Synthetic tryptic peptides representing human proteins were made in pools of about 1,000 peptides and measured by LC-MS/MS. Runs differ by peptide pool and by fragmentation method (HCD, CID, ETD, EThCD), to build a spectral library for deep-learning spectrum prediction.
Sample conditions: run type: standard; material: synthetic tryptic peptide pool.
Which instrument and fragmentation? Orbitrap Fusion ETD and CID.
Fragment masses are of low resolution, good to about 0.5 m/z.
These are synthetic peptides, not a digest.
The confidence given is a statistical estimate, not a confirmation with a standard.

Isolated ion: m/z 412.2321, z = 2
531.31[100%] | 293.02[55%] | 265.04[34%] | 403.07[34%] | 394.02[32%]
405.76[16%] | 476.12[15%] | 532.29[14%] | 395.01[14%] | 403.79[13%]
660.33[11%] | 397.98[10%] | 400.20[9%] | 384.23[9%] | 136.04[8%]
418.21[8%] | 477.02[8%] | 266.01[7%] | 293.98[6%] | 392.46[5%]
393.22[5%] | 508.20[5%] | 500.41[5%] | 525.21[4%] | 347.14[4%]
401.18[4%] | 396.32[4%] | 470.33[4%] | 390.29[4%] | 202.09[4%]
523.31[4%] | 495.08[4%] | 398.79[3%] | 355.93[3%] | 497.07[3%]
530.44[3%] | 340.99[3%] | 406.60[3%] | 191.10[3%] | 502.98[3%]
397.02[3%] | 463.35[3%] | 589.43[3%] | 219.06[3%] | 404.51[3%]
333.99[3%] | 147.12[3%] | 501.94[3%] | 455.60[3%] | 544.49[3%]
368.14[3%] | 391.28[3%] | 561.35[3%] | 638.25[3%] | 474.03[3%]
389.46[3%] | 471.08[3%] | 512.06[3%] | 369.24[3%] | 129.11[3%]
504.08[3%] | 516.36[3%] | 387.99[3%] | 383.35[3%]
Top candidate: YELASLK, 98%
Theoretical neutral mass: 822.4487 Da | Mass error: +1.1 ppm | Matched intensity: 50%
Assignments: 147.12: y_1 | 265.04: a_2 | 293.02: b_2 | 347.14: y_3 | 400.20: y_4-H2O | 403.07: p-H2O++ | 418.21: y_4 | 531.31: y_5 | 532.29: y_5 13C | 660.33: y_6